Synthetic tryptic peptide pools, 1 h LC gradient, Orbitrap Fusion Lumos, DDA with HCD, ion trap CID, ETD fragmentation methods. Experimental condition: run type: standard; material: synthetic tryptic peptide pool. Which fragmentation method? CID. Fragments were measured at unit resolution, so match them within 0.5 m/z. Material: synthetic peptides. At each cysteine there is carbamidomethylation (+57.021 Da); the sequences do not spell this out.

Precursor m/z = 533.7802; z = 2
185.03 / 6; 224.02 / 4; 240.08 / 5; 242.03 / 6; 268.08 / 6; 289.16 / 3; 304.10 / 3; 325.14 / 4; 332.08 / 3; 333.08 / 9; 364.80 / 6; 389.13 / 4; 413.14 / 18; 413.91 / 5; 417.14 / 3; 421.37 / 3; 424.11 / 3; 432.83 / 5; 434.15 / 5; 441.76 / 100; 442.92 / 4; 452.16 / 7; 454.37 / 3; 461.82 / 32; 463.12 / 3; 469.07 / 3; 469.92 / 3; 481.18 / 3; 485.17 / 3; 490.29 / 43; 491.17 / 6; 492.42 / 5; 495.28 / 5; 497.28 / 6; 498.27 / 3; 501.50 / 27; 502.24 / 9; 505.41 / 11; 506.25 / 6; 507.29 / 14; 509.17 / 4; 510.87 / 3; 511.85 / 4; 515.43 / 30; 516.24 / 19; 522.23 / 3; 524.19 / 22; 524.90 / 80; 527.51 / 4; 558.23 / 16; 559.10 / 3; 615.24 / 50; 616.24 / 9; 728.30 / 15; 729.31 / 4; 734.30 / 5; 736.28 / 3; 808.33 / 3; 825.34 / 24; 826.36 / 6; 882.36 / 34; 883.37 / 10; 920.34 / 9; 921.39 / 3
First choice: SPGPLGPQGEK
Certainty: 0.99
PTMs: none; Intensity explained: 62%; Bond coverage: 8 of 10; Specificity: one end was not made by the enzyme
Peaks accounted for: 185.03 b2, 224.02 b3-H2O, 242.03 b3, 333.08 y3, 413.14 y8^2, 434.15 b5-H2O, 441.76 y9^2, 452.16 b5, 490.29 y10^2, 509.17 b6, 524.90 precursor-H2O^2, 558.23 y5, 559.10 y5 13C, 615.24 y6, 616.24 y6 13C, 728.30 y7, 729.31 y7 13C, 734.30 b8, 808.33 y8-NH3, 825.34 y8, 826.36 y8 13C, 882.36 y9, 883.37 y9 13C, 920.34 b10, 921.39 b10 13C